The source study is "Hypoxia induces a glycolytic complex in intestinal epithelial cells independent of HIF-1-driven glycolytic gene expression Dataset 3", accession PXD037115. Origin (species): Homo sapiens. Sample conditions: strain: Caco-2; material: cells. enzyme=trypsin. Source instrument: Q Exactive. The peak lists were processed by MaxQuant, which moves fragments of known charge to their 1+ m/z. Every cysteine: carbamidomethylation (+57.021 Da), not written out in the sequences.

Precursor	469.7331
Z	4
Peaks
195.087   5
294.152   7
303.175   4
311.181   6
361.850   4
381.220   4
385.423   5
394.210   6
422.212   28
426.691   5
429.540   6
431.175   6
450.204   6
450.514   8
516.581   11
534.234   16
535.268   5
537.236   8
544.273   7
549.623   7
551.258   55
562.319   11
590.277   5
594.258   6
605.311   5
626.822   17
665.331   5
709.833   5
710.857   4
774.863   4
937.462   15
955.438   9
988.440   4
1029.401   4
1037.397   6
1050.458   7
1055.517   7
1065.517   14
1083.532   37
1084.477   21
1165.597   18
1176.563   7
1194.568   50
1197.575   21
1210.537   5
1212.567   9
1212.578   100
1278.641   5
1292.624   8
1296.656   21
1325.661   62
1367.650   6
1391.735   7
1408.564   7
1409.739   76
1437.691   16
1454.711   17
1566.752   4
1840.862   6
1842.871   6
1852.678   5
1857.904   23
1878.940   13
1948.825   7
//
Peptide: MTYAIKNFVEEKMGSK
Conf.: 0.80
Annotation:
* 422.21 = y4
* 1296.66 = y11
* 1409.74 = y12
* 1197.58 = b10
* 1454.71 = b12
* 1278.64 = y11-18
* 1391.74 = y12-18
* 1437.69 = b12-17